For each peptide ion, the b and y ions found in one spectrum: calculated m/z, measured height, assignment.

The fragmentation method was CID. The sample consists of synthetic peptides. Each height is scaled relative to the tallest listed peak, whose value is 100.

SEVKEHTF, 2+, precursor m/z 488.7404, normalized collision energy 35
166.086	7	y1
217.082	15	b2
222.626	3	b4++
267.134	27	y2
316.150	7	b3
331.169	17	y5++
355.677	5	b6++
380.703	24	y6++
404.193	5	y3
406.201	100	b7++
444.245	8	b4
445.224	5	y7++
533.235	15	y4
573.288	2	b5
661.330	8	y5
710.347	14	b6
760.399	19	y6
811.394	7	b7

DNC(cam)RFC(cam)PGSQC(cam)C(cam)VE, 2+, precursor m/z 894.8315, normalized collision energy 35
407.159	2	y3
504.195	2	b8++
546.209	3	b4
547.711	1	b9++
567.190	9	y4
611.740	1	b10++
691.755	2	b11++
693.277	14	b5
695.249	5	y5
700.281	1	y11++
771.771	12	b12++
780.297	7	y12++
782.281	5	y6
821.305	60	b13++
837.318	9	y13++
839.302	2	y7
853.308	100	b6
936.355	91	y8
950.361	2	b7
1007.382	8	b8
1094.414	11	b9
1096.386	14	y9
1222.473	18	b10
1243.454	4	y10
1382.503	5	b11
1399.555	2	y11
1542.534	2	b12

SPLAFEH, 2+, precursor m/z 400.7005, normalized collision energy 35
156.077	13	y1
185.092	36	b2
285.119	4	y2
298.176	33	b3
308.658	27	y5++
357.184	100	y6++
369.213	28	b4
432.188	55	y3
503.225	88	y4
516.282	3	b5
616.309	78	y5
645.324	6	b6
713.362	2	y6

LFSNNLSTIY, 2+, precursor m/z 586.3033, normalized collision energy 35
182.081	30	y1
261.160	4	b2
295.165	12	y2
348.192	1	b3
396.213	7	y3
462.235	3	b4
483.245	70	y4
576.278	38	b5
596.329	6	y5
689.362	77	b6
710.372	1	y6
776.394	10	b7
877.441	17	b8
911.447	1	y8
990.525	100	b9

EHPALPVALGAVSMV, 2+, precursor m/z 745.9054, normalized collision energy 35
249.127	9	y2
267.109	1	b2
336.159	12	y3
435.199	10	b4
464.766	5	b9++
493.277	16	b10++
506.264	1	y5
528.795	57	b11++
548.283	35	b5
563.286	26	y6
578.330	57	b12++
621.846	73	b13++
645.336	1	b6
676.370	18	y7
681.384	3	y14++
687.366	100	b14++
815.441	17	b8
928.525	45	b9
943.528	39	y10
985.547	8	b10
1056.584	31	b11
1155.652	57	b12
1224.702	13	y13
1242.684	17	b13